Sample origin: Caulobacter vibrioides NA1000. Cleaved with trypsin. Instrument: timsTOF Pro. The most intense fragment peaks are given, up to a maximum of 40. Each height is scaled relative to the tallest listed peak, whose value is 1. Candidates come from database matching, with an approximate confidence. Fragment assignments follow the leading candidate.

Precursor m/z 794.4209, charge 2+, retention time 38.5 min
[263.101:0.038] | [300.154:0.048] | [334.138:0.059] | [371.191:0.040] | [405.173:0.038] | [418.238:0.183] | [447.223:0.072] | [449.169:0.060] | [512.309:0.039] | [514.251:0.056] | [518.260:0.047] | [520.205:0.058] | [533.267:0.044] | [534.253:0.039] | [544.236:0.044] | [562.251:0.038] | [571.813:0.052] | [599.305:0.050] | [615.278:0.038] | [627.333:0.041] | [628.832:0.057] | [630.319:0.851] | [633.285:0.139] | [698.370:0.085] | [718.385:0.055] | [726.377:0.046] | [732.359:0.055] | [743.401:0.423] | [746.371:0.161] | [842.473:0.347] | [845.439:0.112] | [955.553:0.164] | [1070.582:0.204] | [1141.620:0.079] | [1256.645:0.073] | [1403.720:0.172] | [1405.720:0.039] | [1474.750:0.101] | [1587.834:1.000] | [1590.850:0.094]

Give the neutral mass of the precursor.
The expression (m/z − 1.00728) × 2 evaluates to 1586.827 Da.

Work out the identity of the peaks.
418.24,y3+ +KDR
533.27,y4+ +D
630.32,y5+ +P
743.40,y6+ +I
842.47,y7+ +V
955.55,y8+ +L
1070.58,y9+ +D
1141.62,y10+ +A
1256.65,y11+ +D
628.83,y11++
1403.72,y12+ +F
1474.75,y13+ +A
447.22,b4+
518.26,b5+ +A
633.29,b6+ +D
746.37,b7+ +L
845.44,b8+ +V
726.38,y6-NH3+
615.28,b6-H2O+
1587.83,precursor+
263.10,FD internal
300.15,ADL internal
334.14,AFD internal
405.17,AFDA internal
449.17,FDAD internal

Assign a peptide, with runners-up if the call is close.
  LAFDADLVIPDKDR (confidence 0.99)

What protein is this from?
UvrABC system protein A (uvrA, A0A0H3CB72), residues 295 to 308.

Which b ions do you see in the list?
b4, b5, b6, b7 and b8.

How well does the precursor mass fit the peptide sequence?
By calculation the m/z is 794.4225, which means an error of -2.0 ppm.

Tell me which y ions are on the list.
y3, y4, y5, y6, y7, y8, y9, y10, y11, y12 and y13.